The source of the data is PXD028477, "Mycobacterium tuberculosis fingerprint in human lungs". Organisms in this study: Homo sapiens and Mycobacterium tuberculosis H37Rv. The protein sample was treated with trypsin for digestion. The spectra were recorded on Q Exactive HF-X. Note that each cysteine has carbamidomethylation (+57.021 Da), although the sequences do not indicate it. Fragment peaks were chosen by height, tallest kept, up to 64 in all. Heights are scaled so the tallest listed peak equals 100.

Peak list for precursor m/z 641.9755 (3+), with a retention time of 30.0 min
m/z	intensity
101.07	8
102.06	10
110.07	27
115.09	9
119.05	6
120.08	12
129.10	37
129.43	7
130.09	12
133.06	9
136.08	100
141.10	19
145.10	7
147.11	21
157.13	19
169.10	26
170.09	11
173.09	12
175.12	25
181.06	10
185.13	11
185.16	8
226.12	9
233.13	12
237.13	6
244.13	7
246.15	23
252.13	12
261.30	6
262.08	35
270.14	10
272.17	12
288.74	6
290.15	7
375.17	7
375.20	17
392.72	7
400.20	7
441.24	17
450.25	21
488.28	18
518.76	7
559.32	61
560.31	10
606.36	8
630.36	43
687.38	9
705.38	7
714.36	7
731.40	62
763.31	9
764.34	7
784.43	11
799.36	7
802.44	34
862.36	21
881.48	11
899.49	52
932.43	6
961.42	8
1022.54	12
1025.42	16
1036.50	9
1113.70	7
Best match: NM(+15.99)IDKDEYPATAAIEAR (0.99)
Mods: oxidation on M2 | Formula: C81H130N22O30S | Matched intensity: 67% | Backbone bonds with an ion: 12 of 16 | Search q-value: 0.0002 | Neutral mass: 1922.905 Da
Assigned peaks:
- 102.06: imm(E)
- 136.08: imm(Y)
- 141.10: internal PA-28
- 145.10: internal AT-28
- 157.13: internal AI-28
- 169.10: internal PA
- 173.09: internal AT
- 175.12: y1
- 185.13: internal AI
- 244.13: internal DK
- 246.15: y2
- 252.13: internal PAT-18
- 262.08: b2
- 270.14: internal PAT
- 375.17: b3
- 375.20: y3
- 392.72: y8-18(2+)
- 441.24: y9-18(2+)
- 450.25: y9(2+)
- 488.28: y4
- 559.32: y5
- 630.36: y6
- 731.40: y7
- 784.43: y8-18
- 802.44: y8
- 862.36: b7
- 881.48: y9-18
- 899.49: y9
- 961.42: b8-64
- 1025.42: b8